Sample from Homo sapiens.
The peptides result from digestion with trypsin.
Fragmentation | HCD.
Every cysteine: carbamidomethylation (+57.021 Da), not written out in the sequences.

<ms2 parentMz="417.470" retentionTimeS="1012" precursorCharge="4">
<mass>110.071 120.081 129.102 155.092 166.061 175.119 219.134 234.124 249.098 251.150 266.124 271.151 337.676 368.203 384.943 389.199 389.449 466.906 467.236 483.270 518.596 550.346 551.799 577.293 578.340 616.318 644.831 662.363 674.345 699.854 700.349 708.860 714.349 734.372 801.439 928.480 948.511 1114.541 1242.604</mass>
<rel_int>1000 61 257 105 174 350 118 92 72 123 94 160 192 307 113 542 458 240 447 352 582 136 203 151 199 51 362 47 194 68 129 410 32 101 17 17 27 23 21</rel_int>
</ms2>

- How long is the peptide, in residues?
  It has 13 residues.

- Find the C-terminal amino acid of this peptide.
  Arginine, written R.

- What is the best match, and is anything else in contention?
  IHQGEHFREVMKR [almost certain]

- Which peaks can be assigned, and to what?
  immonium H at 110.071; y12+++ at 518.596; y12++++ at 389.199; y12++++ M+1 at 389.449; y11++ at 708.860; y10++ at 644.831; y7++ at 483.270; y1 at 175.119; y8+++ at 368.203; y8++ at 551.799; y11-NH3++ at 700.349; b2 at 251.150; internal HQ at 266.124; y11-H2O++ at 699.854; immonium F at 120.081; y9++ at 616.318; y5 at 662.363; y7-NH3 at 948.511; y6-NH3 at 801.439